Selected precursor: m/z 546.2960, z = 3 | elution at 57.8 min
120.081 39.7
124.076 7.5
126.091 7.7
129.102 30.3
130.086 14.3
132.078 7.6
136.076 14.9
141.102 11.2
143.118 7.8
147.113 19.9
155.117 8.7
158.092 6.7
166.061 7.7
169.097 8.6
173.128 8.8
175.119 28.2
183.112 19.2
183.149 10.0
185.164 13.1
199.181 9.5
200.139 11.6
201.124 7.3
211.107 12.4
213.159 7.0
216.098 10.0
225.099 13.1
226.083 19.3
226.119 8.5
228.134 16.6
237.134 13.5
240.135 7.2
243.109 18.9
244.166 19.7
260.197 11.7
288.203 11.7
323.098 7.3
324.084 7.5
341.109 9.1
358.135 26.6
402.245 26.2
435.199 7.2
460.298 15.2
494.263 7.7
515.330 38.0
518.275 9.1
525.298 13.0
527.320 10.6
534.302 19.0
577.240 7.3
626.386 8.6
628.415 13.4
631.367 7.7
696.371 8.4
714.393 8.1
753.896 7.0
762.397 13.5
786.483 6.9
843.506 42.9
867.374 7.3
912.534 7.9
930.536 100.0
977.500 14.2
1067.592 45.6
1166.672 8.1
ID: INQDVHSGGTLLNLR
P(correct): 99%
Alternative assignments: none
Monoisotopic mass: 1635.8693 Da; Error: -1.9 ppm; Cleavages seen: 12 of 14; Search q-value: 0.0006; Neutral mass: 1635.866 Da; Order taken from the database: Q3-D4, G9-T10
Marked peaks: y1 at 175.119; y2 at 288.203; y3 at 402.245; y4 at 515.330; y5 at 628.415; y7 at 786.483; y8 at 843.506; y9 at 930.536; y10 at 1067.592; y10^2+ at 534.302; y11 at 1166.672; y14^2+ at 762.397; b2 at 228.134; y1-NH3 at 158.092; y9-H2O at 912.534; y10-H2O^2+ at 525.298; y13-H2O^2+ at 696.371; b2-NH3 at 211.107; a2 at 200.139; int GGT at 216.098; int HS at 225.099; int VH at 237.134; int NQ at 243.109; int NQD at 358.135

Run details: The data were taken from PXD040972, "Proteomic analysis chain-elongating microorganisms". Sample details: organism: Clostridium kluyveri-dominated enrichment culture; material: cell pellet; medium: mineral medium. Cleaved with trypsin. The instrument was Q Exactive, and the fragmentation method was HCD.